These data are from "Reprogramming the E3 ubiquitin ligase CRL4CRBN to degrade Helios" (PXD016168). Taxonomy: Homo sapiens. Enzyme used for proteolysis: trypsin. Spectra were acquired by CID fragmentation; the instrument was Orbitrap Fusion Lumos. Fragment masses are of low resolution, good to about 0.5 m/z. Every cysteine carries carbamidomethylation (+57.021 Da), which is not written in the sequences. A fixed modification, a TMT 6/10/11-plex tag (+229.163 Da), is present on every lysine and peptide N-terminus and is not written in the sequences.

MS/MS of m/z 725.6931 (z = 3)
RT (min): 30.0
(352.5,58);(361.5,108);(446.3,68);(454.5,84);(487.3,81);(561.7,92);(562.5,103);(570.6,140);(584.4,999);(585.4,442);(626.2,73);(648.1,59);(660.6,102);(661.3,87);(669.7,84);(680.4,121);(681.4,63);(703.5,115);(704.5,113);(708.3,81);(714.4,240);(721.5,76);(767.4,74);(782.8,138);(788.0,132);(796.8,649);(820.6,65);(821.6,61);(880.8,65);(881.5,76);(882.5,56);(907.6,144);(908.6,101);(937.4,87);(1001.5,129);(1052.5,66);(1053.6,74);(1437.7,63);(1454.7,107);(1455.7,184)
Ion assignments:
y4+: 487.3
y5+ +P: 584.4
y6+ +H: 721.5
y6++: 361.5
y7+ +V: 820.6
y8+ +S: 907.6
y8++: 454.5
y10++ +SE: 562.5
y12++ +GN: 648.1
b2+ +SE: 446.3
b4+ +SF: 680.4
b5+ +S: 767.4
b6+ +N: 881.5
b8+ +GN: 1052.5
b9++ +S: 570.6
b12+ +ESV: 1454.7
b13++ +H: 796.8
b16++ +PAL: 937.4
b17++ +Q: 1001.5
y6-H2O+: 703.5
b12-NH3+: 1437.7
y5+ isotope: 585.4
b4+ isotope: 681.4
y8+ isotope: 908.6
Best match: SESFSNGNSESVHPALQR
Estimated confidence: near certain, 99%
Other candidates: -
Chemical formula: C88[13C]4H144N27[15N]O33
Calculated mass: 2174.0555 Da
Precursor error: +0.9 ppm
Share of listed intensity explained: 71%
Bonds covered: 13 of 17
From protein: Mitogen-activated protein kinase kinase kinase kinase 4 (MAP4K4, O95819)
Location: 600-617
Measured neutral mass: 2174.057 Da
Residues whose order the peaks leave open: S1-E2, S3-F4, G7-N8, A15-L16